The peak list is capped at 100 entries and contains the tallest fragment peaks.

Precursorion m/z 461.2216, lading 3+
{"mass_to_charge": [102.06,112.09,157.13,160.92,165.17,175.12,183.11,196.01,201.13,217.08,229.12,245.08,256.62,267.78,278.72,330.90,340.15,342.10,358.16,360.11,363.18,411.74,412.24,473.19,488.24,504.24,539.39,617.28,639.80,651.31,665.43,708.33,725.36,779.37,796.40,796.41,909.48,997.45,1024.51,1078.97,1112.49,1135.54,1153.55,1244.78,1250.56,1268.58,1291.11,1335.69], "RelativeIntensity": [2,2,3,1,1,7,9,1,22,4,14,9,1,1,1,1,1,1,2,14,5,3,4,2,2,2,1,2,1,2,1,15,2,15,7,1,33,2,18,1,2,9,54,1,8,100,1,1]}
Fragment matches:
- 175.12: y1
- 725.36: y5
- 363.18: y5++
- 796.40: y6
- 909.48: y7
- 1024.51: y8
- 1153.55: y9
- 1268.58: y10
- 229.12: b2
- 358.16: b3
- 473.19: b4
- 488.24: y3-NH3
- 651.31: y4-NH3
- 708.33: y5-NH3
- 779.37: y6-NH3
- 1135.54: y9-H2O
- 1250.56: y10-H2O
- 340.15: b3-H2O
- 201.13: a2
- 217.08: DE-CO internal
- 245.08: DE internal
- 342.10: DED-H2O internal
- 360.11: DED internal
- 102.06: E immonium
- 112.09: R-NH3 immonium
Interpretation: LDEDLAGYC(pam)RR [almost certain]
Theoretical neutral mass: 1380.6456 Da
Error: -1.9 ppm
Share of listed intensity explained: 89%
Bonds covered: 7 of 10
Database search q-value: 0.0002
Source protein: 2',3'-cyclic-nucleotide 3'-phosphodiesterase (Cnp, P16330)
Protein positions: 103-113
Protein's organism: Mus musculus
Order taken from the database: G7-R10

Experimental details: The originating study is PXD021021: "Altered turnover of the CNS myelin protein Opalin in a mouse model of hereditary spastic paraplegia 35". Sample from Mus musculus. Recorded for this sample: material: brain myelin; mixed conditions: wild type and FA2H knockout at 6, 13 and 17 months. Peptides were generated by digestion with trypsin. Spectrometer: LTQ Orbitrap Velos. These are deconvoluted peaks, so an ion of higher charge, the precursor included, can appear at its 1+ m/z.